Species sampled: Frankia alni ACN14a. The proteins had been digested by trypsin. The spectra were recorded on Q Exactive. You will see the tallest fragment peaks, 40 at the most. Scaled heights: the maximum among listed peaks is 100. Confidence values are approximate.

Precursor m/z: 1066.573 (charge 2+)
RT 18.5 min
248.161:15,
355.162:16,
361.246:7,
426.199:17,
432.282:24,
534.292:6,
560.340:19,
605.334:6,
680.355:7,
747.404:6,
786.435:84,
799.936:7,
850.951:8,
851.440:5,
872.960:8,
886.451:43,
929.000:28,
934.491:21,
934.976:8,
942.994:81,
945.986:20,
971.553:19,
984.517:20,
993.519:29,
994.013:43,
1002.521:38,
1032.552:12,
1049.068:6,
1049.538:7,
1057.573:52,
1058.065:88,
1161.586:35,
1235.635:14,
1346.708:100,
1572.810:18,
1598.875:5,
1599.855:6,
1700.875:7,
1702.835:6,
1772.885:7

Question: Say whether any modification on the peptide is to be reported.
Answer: None to report.

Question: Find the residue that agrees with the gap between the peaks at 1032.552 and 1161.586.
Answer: Delta = 129.034; match: glutamate (E) (residue mass 129.043).

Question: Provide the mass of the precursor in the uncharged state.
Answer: 2131.131 Da, from (m/z − 1.00728) × 2.

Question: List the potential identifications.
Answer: KIYEAAAREEGKPEQAITK (confidence 0.99)

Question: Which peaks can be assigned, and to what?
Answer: 248.161 y2 | 355.162 int. PEQ | 361.246 y3 | 426.199 int. PEQA | 432.282 y4 | 534.292 b4 | 560.340 y5 | 605.334 b5 | 747.404 b7 | 786.435 y7 | 799.936 y15++ | 886.451 b16++ | 934.491 b17-NH3++ | 942.994 b17++ | 945.986 y17++ | 971.553 y9 | 984.517 b18-H2O++ | 993.519 b18++ | 994.013 y18-NH3++ | 1002.521 y18++ | 1032.552 b9 | 1057.573 prec-H2O++ | 1058.065 prec-NH3++ | 1161.586 b10 | 1346.708 b12 | 1572.810 b14 | 1598.875 y15 | 1700.875 b15

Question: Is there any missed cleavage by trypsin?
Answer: 2 missed, following K1 and R8.

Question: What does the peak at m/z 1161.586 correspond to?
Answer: The peak at m/z 1161.586 is assigned to b10, which represents the first 10 residues (KIYEAAAREE), charge 1+.

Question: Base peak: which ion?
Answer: m/z 1346.708 is b12: the first 12 residues (KIYEAAAREEGK), charge 1+.

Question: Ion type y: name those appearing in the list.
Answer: y2, y3, y4, y5, y7, y9, y15, y17 and y18.